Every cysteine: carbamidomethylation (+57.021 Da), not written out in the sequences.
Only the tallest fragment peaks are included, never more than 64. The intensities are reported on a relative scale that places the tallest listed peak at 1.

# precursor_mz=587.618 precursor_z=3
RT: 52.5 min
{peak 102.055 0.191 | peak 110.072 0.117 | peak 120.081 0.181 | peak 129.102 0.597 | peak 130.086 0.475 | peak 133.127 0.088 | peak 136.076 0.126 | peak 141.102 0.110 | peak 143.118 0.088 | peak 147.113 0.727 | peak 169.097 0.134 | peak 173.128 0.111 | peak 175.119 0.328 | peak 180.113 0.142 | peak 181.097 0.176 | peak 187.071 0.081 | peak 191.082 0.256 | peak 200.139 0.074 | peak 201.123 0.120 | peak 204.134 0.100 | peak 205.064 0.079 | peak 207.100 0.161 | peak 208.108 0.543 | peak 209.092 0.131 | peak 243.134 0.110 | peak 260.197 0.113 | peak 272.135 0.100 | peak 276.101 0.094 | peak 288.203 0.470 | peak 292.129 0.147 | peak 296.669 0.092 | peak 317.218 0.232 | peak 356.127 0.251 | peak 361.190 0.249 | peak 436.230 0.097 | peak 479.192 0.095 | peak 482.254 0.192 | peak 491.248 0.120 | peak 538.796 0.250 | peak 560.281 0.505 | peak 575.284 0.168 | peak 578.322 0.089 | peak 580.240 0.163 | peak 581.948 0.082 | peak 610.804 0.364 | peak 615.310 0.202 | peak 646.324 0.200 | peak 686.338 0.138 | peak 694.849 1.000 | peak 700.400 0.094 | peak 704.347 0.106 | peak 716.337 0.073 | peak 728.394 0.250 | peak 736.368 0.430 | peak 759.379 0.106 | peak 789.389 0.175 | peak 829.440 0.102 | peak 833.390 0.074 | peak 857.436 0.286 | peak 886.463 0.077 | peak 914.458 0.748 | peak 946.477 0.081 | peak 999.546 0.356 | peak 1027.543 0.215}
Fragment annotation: 102.055 is immonium E; 120.081 is immonium F; 175.119 is y1; 208.108 is b2-H2O; 209.092 is b2-NH3; 272.135 is y2-NH3; 296.669 is y4++; 356.127 is b3-NH3; 361.190 is y5++; 436.230 is y3; 482.254 is y7++; 575.284 is y9++; 610.804 is y10++; 646.324 is y11++; 686.338 is y12-NH3++; 694.849 is y12++; 704.347 is y5-NH3; 833.390 is y6-NH3; 946.477 is y7-NH3
Interpretation: QPM[Oxidation]PAAGELEERFNR
Probability correct: 99%
Runners-up: none
Modified residues: oxidation on M3
Elemental formula: C74H117N23O25S
Explained intensity: 32%
Backbone bonds with an ion: 9 of 14
From protein: Formin-like protein 1 (FMNL1, O95466)
Location: 27-41
Organism: Homo sapiens

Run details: The sample was obtained from Homo sapiens. The sample: material: T lymphocyte nuclei; extract: TiO2 phosphopeptide enrichment; silac mix: resting vs IL-2 stimulated 5 min. The proteins had been digested by trypsin. Fragmentation: HCD.